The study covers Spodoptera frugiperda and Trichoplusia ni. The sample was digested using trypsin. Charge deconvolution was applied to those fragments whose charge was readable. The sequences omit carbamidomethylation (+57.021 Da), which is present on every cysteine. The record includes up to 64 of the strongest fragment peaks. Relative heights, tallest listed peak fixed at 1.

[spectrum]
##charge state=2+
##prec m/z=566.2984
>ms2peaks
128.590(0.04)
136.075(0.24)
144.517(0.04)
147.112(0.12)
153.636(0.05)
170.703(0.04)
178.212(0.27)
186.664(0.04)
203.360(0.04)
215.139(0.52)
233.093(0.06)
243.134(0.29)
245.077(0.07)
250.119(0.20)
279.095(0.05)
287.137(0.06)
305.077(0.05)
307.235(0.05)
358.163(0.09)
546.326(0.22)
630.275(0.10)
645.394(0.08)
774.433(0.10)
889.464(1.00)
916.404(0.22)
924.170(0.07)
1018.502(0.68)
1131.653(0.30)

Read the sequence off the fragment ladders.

The neutral mass is 1130.582 Da for the 2+ precursor at m/z 566.2984.

y ions, from the C-terminus, starting at water plus a proton (19.018):
y1 147.112: +128.094 = K
y ion 546.326: +399.214 = a gap, left open
y ion 645.394: +99.068 = V
y ion 774.433: +129.039 = E
y ion 889.464: +115.031 = D
y ion 1018.502: +129.038 = E
End of the y ladder to MH+: 113.09 = L/I

b series, N-terminal residue first, counted from a proton (1.007):
b2 243.134: +242.127 = a gap, perhaps E + L/I, or K + N
b3 358.163: +115.029 = D

These steps get as far as LEDEV[gap 399.214]K, leaving the gaps open. Mass does not tell L from I, so L stands for either.

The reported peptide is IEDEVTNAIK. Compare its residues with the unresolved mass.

399.214 Da is TNAI, whose residues add up to 399.212.
Peptide mass: 1130.582 Da (calculated).

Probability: 99%
Assignments:
ion	m/z
y8	889.464
y9	1018.502
a2	215.139
b2	243.134
y5	546.326
y1	147.112
y7	774.433
b3	358.163
y6	645.394
int. ED	245.077
int. TNA	287.137